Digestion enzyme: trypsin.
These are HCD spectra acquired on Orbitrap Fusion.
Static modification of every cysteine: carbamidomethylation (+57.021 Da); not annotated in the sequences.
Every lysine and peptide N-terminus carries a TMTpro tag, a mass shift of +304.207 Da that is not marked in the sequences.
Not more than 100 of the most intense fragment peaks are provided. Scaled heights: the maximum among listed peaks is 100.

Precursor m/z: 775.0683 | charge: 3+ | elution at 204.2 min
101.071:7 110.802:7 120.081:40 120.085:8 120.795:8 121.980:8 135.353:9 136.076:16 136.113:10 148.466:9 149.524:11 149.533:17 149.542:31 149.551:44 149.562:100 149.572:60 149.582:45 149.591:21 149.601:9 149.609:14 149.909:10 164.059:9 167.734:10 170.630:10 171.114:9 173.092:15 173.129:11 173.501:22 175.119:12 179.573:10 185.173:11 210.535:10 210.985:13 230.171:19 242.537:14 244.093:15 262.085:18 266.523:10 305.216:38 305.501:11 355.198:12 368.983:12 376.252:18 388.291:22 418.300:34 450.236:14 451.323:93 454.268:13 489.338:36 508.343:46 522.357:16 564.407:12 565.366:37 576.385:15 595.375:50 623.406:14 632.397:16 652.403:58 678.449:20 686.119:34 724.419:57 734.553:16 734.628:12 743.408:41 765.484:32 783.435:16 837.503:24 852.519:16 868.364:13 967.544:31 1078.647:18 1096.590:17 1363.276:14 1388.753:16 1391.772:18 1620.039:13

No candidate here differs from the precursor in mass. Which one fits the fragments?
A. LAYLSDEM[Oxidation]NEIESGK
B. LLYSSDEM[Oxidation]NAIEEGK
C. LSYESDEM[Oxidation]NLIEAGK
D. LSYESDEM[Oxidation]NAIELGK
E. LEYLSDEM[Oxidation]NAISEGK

Option A.

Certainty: confident, 99%
Matched peaks: 136.076 -> Imm-Y | 305.216 -> tag ion | 418.300 -> b1 | 451.323 -> y1 | 489.338 -> b2 | 508.343 -> y2 | 595.375 -> y3 | 652.403 -> b3 | 724.419 -> y4 | 765.484 -> b4 | 837.503 -> y5 | 852.519 -> b5 | 967.544 -> b6 | 1096.590 -> b7